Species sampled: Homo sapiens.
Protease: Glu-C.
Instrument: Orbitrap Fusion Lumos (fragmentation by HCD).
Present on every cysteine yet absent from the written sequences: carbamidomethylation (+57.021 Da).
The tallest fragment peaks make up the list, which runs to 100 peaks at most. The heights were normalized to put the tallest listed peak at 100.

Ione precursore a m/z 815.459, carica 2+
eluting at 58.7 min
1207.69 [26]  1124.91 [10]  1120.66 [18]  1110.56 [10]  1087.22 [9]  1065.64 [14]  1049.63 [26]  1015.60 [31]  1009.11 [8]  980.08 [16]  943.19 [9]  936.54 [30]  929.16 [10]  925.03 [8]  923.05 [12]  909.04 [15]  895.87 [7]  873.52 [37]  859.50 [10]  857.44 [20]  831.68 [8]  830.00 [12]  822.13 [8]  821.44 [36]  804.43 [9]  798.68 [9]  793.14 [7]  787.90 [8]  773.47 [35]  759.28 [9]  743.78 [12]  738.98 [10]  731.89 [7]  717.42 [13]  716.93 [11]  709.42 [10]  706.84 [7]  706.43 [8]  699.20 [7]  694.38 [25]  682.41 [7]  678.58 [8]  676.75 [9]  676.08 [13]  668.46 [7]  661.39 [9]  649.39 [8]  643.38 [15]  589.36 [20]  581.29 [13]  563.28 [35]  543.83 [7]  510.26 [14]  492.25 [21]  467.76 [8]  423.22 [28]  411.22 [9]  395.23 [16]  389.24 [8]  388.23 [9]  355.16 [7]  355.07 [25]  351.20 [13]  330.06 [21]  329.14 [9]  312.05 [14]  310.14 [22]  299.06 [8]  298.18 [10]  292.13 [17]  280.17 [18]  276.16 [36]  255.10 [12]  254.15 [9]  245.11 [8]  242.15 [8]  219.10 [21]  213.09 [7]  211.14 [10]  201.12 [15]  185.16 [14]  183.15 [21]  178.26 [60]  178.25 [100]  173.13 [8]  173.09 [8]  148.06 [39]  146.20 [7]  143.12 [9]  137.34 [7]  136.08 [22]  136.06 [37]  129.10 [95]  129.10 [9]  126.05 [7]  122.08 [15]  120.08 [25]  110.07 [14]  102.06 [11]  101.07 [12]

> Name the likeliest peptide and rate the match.
[-17.0265]-QTPLSALYLASLIKE 99%

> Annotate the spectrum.
101.07 = imm. Q, 102.06 = imm. E, 136.08 = imm. Y, 148.06 = y1, 213.09 = b2, 276.16 = y2, 280.17 = int PLS-H2O, 292.13 = b3-H2O, 298.18 = int PLS, 310.14 = b3, 389.24 = y3, 395.23 = a4, 423.22 = b4, 492.25 = b5-H2O, 510.26 = b5, 563.28 = b6-H2O, 581.29 = b6, 589.36 = y5, 694.38 = b7, 709.42 = y13²⁺, 857.44 = b8, 936.54 = y8, 1049.63 = y9, 1120.66 = y10, 1207.69 = y11

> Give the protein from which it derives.
Aldehyde dehydrogenase X, mitochondrial (ALDH1B1, P30837), residues 213 to 227.

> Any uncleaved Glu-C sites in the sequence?
Missed cleavages: none.

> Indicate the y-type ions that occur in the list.
y1, y2, y3, y5, y8, y9, y10, y11 and y13.